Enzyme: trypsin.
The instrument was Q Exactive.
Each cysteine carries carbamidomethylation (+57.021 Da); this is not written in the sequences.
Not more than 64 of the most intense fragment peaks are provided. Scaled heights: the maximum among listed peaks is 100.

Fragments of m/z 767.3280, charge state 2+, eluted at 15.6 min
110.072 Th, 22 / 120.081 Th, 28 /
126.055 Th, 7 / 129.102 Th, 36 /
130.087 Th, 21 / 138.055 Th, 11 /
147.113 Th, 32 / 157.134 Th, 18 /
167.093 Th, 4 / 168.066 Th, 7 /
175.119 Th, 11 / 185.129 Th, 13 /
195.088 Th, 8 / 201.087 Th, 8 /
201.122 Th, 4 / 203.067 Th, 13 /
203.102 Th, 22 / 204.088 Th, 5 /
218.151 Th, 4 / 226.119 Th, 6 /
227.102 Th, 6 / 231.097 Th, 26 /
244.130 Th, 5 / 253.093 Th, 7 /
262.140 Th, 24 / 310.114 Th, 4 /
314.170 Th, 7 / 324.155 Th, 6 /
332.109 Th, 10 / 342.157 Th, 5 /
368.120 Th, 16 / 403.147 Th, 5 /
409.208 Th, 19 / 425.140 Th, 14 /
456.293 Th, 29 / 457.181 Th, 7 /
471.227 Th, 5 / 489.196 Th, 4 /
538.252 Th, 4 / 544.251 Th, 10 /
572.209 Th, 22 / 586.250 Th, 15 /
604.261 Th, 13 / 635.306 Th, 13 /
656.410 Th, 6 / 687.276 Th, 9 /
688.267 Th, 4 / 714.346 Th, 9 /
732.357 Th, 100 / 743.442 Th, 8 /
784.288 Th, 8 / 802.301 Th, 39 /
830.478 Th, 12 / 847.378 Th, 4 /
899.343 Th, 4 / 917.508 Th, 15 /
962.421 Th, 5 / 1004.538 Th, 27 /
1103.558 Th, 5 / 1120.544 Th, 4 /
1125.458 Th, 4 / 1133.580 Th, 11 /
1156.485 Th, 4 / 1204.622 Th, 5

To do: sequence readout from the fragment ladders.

Precursor: m/z 767.3280; charge: 2+; neutral mass: 1532.641 Da.

We read the y series from the C-terminus, starting from water plus a proton (19.018):
y1 147.113: +128.095 = K
y2 262.140: +115.027 = D
y3 409.208: +147.068 = F
y4 538.252: +129.044 = E
y5 635.306: +97.054 = P
y6 732.357: +97.051 = P
y7 847.378: +115.021 = D
y8 962.421: +115.043 = D
y10 1156.485: +194.064 = a gap that fits G + H (order open)
What is left from the last y ion to MH+: 377.16 = an open gap

b series from the N-terminal end, starting value H+ (1.007):
b2 231.097: +230.090 = a gap that fits E + T, or M + V (order open)
b? 687.276: +456.179 = an open gap
b? 802.301: +115.025 = D
b? 899.343: +97.042 = P
b? 1125.458: +226.115 = a gap that fits E + P (order open)
End of the b ladder to MH+ - H2O: 390.18 = an open gap

From b 231.097, y 1156.485 and the neutral mass: 147.07 = F

Together the steps give [230.090 Da]F[194.064 Da]DDPPEFDK, with each open stretch written as its mass.

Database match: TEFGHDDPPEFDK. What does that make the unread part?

230.090 Da is TE, whose residues add up to 230.090.
194.064 Da is GH, whose residues add up to 194.080.
Calculated mass 1532.642 Da; observed 1532.641 Da.

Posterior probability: 0.99
Interpreted peaks:
H immonium	110.07
F immonium	120.08
y(1)-H2O	129.10
y(1)-NH3	130.09
y(1)	147.11
internal GH-CO	167.09
internal GH	195.09
a(2)	203.10
internal PE	227.10
b(2)	231.10
y(2)-H2O	244.13
internal HD	253.09
y(2)	262.14
internal GHD	310.11
internal PPE	324.16
internal FGH	342.16
internal HDD	368.12
y(3)	409.21
internal GHDD	425.14
internal FGHD	457.18
internal PPEF	471.23
internal PEFD	489.20
y(4)	538.25
internal PPEFD	586.25
y(5)	635.31
b(6)	687.28
y(6)-H2O	714.35
y(6)	732.36
b(7)-H2O	784.29
b(7)	802.30
y(7)	847.38
b(8)	899.34
y(8)	962.42
b(10)	1125.46
y(10)	1156.49